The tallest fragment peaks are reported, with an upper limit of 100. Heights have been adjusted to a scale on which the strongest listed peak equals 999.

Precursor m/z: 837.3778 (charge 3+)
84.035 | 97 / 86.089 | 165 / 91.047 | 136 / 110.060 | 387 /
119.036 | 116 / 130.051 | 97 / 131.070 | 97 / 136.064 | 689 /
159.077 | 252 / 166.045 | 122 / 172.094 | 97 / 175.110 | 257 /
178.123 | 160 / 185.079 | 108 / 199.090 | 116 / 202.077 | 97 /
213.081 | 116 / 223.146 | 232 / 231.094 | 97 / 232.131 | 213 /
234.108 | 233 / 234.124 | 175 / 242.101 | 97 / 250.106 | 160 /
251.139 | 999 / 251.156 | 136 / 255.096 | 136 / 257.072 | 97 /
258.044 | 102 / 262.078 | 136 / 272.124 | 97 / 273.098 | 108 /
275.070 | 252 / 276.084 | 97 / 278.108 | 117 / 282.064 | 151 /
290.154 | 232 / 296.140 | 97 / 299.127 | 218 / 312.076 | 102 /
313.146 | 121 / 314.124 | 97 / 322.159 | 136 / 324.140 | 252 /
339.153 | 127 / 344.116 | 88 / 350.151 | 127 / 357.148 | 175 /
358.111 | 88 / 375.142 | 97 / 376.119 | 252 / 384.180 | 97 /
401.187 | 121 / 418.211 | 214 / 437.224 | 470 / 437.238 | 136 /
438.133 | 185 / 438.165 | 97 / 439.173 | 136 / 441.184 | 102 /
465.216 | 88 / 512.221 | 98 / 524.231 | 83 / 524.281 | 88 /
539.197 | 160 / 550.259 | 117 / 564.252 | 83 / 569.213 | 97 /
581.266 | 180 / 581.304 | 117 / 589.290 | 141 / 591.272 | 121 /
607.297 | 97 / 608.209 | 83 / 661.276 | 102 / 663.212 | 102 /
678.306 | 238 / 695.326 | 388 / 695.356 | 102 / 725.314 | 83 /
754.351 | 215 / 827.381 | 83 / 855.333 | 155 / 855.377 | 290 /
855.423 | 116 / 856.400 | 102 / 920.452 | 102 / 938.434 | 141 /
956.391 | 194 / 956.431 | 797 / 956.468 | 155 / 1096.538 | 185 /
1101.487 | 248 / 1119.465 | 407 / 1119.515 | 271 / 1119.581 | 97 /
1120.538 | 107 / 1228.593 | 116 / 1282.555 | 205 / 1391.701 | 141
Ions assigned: 418.21 (y3), 695.33 (y5), 855.33 (y6), 956.39 (y7), 1119.47 (y8), 1282.56 (y9), 437.22 (b3), 754.35 (b6), 855.38 (b7), 956.43 (b8), 401.19 (y3-NH3), 564.25 (y4-NH3), 678.31 (y5-NH3), 607.30 (b5-H2O), 938.43 (b8-H2O), 512.22 (internal HWST)
Suggested sequence: LHWSTETTGTNYYTC(+57.02)NYWGR
How sure: 0.90
Mods: carbamidomethylation on C15; Elemental formula: C112H152N30O35S; Monoisotopic mass: 2509.0757 Da; Bonds covered: 10 of 19; Protein: tRNA hydroxylation protein P2 (trhP2, O32035); Organism: Bacillus subtilis; Neutral mass: 2509.112 Da; Residues the ladder does not order: L1-W3, S4-E6, G9-N11, N16-Y17, W18-R20

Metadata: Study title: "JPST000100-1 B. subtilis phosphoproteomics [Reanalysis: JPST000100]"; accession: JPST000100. Taxonomy: Bacillus subtilis. Conditions of this sample: extract: phosphopeptide enrichment. Enzyme: trypsin. Spectra from TripleTOF 5600.